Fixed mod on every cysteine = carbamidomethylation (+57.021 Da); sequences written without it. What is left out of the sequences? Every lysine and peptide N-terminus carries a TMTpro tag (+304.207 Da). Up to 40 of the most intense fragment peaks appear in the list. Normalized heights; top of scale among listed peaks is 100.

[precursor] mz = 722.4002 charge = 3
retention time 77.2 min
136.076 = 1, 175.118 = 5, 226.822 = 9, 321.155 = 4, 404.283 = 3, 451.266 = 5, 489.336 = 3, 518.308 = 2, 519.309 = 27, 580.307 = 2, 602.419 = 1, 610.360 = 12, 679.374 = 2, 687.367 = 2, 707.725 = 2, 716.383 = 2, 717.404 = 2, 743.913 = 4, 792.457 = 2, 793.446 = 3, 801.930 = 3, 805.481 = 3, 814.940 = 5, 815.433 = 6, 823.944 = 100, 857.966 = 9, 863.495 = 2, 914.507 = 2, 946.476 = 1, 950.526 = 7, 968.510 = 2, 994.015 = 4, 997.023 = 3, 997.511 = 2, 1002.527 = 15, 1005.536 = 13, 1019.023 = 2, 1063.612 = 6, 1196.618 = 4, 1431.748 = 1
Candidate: VDPTNDRLSALVEIYR
Confidence in the match: 99%
Modified residues: only the fixed ones; Monoisotopic mass: 2164.1813 Da; Precursor error: -1.2 ppm; Matched intensity: 75%; Backbone bonds with an ion: 13 of 15
Matched peaks:
136.08	immonium Y
175.12	y1
321.16	y2-NH3
404.28	b1
451.27	y3
519.31	b2
580.31	y4
610.36	y10^2
679.37	y5
687.37	b10^2
717.40	b4
743.91	b11^2
792.46	y6
793.45	b12^2
814.94	y14-H2O^2
815.43	y14-NH3^2
823.94	y14^2
857.97	b13^2
863.50	y7
914.51	b14^2
946.48	b6
950.53	y8
1063.61	y9
1431.75	y12-NH3

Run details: The protein sample was treated with trypsin for digestion. Instrument = Orbitrap Fusion Lumos.